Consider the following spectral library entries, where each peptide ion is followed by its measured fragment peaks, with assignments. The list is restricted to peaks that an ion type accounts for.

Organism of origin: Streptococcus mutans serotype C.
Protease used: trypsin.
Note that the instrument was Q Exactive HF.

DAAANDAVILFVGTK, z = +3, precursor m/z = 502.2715
120.081: 271 (F immonium); 129.102: 180 (y1-H2O); 130.086: 94 (y1-NH3); 143.081: 82 (internal AA); 147.113: 179 (y1); 159.076: 696 (a2); 185.165: 102 (internal VI-CO); 186.087: 52 (internal AN); 187.071: 521 (b2); 199.180: 201 (internal IL-CO);
213.159: 68 (internal VI); 219.149: 131 (internal FV-CO); 227.175: 186 (internal IL); 230.077: 172 (internal ND); 230.150: 82 (y2-H2O); 233.164: 135 (internal LF-CO); 247.144: 76 (internal FV); 248.161: 189 (y2); 258.108: 379 (b3); 261.159: 179 (internal LF);
286.139: 52 (internal DAV); 287.171: 95 (y3-H2O); 301.114: 321 (internal AND); 304.165: 62 (internal FVG); 305.181: 683 (y3); 326.243: 70 (internal VIL); 329.145: 203 (b4); 372.149: 264 (internal AAND); 374.243: 142 (internal ILF); 386.240: 96 (y4-H2O);
400.182: 50 (internal NDAV); 404.249: 565 (y4); 417.250: 49 (internal LFVG); 426.157: 115 (b5-NH3); 443.185: 147 (b5); 533.308: 72 (y5-H2O); 540.199: 80 (b6-H2O); 541.189: 162 (b6-NH3); 551.318: 926 (y5); 558.215: 332 (b6);
611.241: 56 (b7-H2O); 612.225: 225 (b7-NH3); 629.251: 184 (b7); 646.388: 49 (y6-H2O); 664.402: 1000 (y6); 711.295: 103 (b8-NH3); 728.319: 84 (b8); 759.473: 57 (y7-H2O); 777.486: 847 (y7); 876.555: 229 (y8);
947.587: 65 (y9)
Conf.: 99%

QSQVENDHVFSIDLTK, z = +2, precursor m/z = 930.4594
129.102: 216 (y1-H2O); 130.086: 296 (y1-NH3); 147.113: 666 (y1); 216.099: 254 (b2); 248.162: 992 (y2); 316.150: 220 (internal SID); 326.146: 349 (b3-H2O); 327.130: 753 (b3-NH3); 344.155: 241 (b3); 361.246: 293 (y3);
476.272: 729 (y4); 676.378: 305 (y6); 741.834: 247 (b13-NH3++); 823.448: 718 (y7); 920.383: 682 (b8-H2O); 921.363: 1000 (b8-NH3); 921.943: 705 (parent-NH3++); 1020.442: 328 (b9-NH3); 1059.581: 236 (y9); 1288.648: 234 (y11);
1417.696: 291 (y12); 1418.688: 325 (y12 isotope); 1482.630: 567 (b13-NH3)
Conf.: 99%